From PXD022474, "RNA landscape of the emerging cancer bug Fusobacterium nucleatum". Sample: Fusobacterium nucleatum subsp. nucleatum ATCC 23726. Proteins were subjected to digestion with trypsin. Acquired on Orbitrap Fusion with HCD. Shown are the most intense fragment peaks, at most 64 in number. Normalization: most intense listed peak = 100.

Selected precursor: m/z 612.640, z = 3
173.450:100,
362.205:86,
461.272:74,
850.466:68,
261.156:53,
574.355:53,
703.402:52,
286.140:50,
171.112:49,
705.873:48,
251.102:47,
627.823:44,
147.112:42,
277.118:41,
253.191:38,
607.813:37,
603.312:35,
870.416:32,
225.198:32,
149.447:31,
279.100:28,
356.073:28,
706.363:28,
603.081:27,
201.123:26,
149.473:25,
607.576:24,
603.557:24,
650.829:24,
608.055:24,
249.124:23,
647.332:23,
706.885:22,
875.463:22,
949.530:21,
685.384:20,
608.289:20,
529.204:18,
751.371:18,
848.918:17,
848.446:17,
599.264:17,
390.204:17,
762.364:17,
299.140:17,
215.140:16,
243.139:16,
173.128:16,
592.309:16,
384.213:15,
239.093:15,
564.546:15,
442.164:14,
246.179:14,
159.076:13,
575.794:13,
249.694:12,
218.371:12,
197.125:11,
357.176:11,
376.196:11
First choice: GLDYYSSTVFEIVTNK
Match confidence: 99%
Competing matches: none
Protein: Histidine--tRNA ligase (hisS, Q8RGJ5) | Location: 259-274 | Protein's organism: Fusobacterium nucleatum | Precursor neutral mass: 1834.898 Da
Peaks accounted for:
147.112 → y1
261.156 → y2
362.205 → y3
461.272 → y4
574.355 → y5
703.402 → y6
850.466 → y7
949.530 → y8
171.112 → b2
286.140 → b3
685.384 → y6-H2O
390.204 → int(FEI)